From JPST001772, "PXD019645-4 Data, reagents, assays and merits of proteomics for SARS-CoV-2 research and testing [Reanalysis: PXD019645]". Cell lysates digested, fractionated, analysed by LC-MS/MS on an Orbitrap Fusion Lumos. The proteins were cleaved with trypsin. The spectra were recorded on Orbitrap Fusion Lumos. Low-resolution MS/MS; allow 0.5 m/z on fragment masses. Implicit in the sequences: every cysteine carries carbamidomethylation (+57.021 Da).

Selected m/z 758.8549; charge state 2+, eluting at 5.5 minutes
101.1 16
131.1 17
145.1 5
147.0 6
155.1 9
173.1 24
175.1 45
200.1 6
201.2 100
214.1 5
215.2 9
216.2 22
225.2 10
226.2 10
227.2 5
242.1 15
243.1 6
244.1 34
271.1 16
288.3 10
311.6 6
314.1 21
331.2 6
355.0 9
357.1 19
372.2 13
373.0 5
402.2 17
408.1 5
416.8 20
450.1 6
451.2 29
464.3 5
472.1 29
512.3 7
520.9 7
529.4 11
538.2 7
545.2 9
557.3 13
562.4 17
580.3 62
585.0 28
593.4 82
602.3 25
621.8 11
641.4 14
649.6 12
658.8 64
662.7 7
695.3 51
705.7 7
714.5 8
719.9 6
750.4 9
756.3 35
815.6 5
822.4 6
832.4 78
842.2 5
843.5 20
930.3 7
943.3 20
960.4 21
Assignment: AEIQDQHDEYIR, probability 0.99
Elemental formula: C64H97N19O24
Theoretical neutral mass: 1515.6954 Da
Mass error: -0.1 ppm
Backbone bonds with an ion: 10 of 11
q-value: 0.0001
Observed mass: 1515.695 Da
Stretches of unproven order: A1-E2
Fragment ions:
m/z 173.1: a2
m/z 175.1: y1
m/z 201.2: b2
m/z 288.3: y2
m/z 314.1: b3
m/z 416.8: y6^2
m/z 451.2: y3
m/z 538.2: y8^2
m/z 557.3: b5
m/z 580.3: y4
m/z 593.4: y9-H2O^2
m/z 602.3: y9^2
m/z 658.8: y10^2
m/z 695.3: y5
m/z 822.4: b7
m/z 832.4: y6
m/z 960.4: y7